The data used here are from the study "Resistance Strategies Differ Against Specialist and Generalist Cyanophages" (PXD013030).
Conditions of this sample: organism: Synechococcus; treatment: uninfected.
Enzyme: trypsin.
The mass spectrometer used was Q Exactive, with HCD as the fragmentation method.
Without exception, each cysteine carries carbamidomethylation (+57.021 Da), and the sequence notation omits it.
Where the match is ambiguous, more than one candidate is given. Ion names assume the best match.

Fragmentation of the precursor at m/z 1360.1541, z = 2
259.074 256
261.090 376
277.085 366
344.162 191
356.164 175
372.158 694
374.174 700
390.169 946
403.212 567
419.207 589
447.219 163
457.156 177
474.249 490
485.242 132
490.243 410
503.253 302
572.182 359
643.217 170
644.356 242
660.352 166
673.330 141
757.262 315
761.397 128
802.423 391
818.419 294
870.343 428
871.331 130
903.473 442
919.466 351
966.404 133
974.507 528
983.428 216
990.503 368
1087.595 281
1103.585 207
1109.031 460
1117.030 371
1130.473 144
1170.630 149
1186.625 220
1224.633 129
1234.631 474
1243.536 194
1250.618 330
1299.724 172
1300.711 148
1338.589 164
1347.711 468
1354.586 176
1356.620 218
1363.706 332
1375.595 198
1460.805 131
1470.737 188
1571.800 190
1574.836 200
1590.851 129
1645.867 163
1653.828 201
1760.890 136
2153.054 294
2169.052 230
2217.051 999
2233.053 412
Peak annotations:
419.21  y3 +PM(+15.99)R
490.24  y4 +A
660.35  y6 +GI
761.40  y7 +T
818.42  y8 +G
919.47  y9 +T
990.50  y10 +A
1103.59  y11 +L
1234.63  y12 +M
1347.71  y13 +I
1460.81  y14 +I
1574.84  y15 +N
1645.87  y16 +A
1760.89  y17 +D
2217.05  y21
1109.03  y21++
277.09  b2 +EM(+15.99)
390.17  b3 +L
503.25  b4 +L
1170.63  y12-CH4SO
2153.05  y21-CH4SO
259.07  b2-H2O
372.16  b3-H2O
485.24  b4-H2O
1354.59  b12-H2O
457.16  int. PDDE
572.18  int. PDDED
643.22  int. PDDEDA
Shortlist:
* EM(+15.99)LLPDDEDANIIMLATGTGIAPM(+15.99)R, likely
* EM(+15.99)LLPDDEDANIIM(+15.99)LATGTGIAPMR, long shot
The doubt is over which residue is modified.
Neutral mass: 2718.294 Da